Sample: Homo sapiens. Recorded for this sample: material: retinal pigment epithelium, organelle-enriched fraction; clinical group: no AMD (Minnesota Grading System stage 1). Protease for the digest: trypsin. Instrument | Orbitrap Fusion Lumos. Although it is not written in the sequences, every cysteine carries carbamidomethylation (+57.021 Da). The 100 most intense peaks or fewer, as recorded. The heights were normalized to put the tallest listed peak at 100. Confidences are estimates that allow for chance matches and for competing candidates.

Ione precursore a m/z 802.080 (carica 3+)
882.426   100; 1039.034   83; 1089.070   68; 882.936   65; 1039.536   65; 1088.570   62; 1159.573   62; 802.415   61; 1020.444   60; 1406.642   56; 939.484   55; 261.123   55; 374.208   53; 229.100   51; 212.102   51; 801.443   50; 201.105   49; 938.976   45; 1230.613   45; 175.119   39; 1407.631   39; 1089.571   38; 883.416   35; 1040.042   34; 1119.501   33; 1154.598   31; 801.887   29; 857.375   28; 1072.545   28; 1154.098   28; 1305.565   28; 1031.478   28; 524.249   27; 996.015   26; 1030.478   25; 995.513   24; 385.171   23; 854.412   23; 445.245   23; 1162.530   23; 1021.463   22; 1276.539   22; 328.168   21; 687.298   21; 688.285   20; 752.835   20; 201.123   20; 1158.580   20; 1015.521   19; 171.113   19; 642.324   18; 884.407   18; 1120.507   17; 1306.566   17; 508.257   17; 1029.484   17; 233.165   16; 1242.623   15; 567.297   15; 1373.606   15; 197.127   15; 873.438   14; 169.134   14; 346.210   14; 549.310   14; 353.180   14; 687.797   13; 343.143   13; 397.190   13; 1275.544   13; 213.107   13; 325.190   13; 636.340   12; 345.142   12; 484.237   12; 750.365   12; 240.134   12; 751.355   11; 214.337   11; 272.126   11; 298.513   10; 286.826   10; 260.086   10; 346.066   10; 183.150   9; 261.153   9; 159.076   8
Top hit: PMVSLLGSGRPTGSPLSAEFSGTR, 0.90
Mods: none
Monoisotopic mass: 2403.2216 Da
Intensity explained: 41%
From protein: Tensin-3 (TNS3, Q68CZ2)
Position in protein: 956-979
Organism: Homo sapiens
Neutral mass: 2403.218 Da
Peak labels: 175.119 y1, 201.105 a2, 229.100 b2, 328.168 b3, 397.190 b4-H2O, 484.237 y9^2, 524.249 y10-NH3^2, 567.297 y5, 854.412 y8, 873.438 y18-H2O^2, 882.426 y18^2, 882.936 y18^2+i, 938.976 y19^2, 939.484 y19^2+i, 995.513 y20^2, 996.015 y20^2+i, 1039.034 y21^2, 1039.536 y21^2+i, 1040.042 y21^2+2i, 1088.570 y22^2, 1089.070 y22^2+i, 1089.571 y22^2+2i, 1154.098 y23^2, 1154.598 y23^2+i